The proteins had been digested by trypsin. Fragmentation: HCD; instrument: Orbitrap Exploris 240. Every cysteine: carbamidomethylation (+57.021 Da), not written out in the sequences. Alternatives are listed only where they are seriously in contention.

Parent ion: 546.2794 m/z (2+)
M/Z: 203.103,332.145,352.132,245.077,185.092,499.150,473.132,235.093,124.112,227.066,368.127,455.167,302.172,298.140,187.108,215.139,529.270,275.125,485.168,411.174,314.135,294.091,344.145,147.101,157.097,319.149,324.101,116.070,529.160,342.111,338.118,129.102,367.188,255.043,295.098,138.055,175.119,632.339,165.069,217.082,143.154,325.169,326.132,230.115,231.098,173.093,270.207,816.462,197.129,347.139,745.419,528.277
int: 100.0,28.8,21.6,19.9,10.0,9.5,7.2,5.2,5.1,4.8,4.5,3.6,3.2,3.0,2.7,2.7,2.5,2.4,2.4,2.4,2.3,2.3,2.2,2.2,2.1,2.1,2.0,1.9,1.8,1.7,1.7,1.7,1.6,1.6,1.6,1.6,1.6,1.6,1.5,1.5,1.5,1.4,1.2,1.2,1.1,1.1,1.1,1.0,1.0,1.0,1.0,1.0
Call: M(+15.99)QALAQASQK
ID confidence: 90%
Elemental formula: C44H78N14O16S
Calculated mass: 1090.5441 Da
Share of listed intensity explained: 3%
Bonds covered: 3 of 9
Measured neutral mass: 1090.544 Da
Order not shown by the fragments: M1-Q2, A5-K10
Annotated peaks: y1-18 = 129.102; a3 = 319.149; b3 = 347.139; y6 = 632.339; y7 = 745.419; y8 = 816.462